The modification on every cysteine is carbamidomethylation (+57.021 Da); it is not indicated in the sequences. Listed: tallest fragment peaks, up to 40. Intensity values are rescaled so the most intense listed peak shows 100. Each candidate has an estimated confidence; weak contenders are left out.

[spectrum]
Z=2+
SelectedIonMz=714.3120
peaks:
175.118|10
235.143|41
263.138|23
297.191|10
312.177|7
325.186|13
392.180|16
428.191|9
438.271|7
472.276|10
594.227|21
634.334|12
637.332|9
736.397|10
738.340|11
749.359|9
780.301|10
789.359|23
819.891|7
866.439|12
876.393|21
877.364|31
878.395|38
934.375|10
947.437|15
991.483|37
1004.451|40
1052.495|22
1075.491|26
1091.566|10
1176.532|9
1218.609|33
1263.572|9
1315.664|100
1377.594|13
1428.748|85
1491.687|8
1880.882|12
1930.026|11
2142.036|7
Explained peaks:
738.340 y5
Potential peptides:
#1 MNESDIWFEEK: tentative
Measured neutral mass: 1426.609 Da

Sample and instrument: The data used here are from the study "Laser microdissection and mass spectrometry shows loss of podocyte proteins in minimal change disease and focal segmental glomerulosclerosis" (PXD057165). Sample species: Homo sapiens. FFPE kidney sections on PEN slides, deparaffinized; glomeruli laser-microdissected; proteins extracted by heating at 98°C in Tris/zwittergent, reduced with TCEP, alkylated with iodoacetamide, digested with trypsin/LysC; label-free LC-MS/MS on Q Exactive. The peptides result from digestion with trypsin. Acquisition was done on Q Exactive.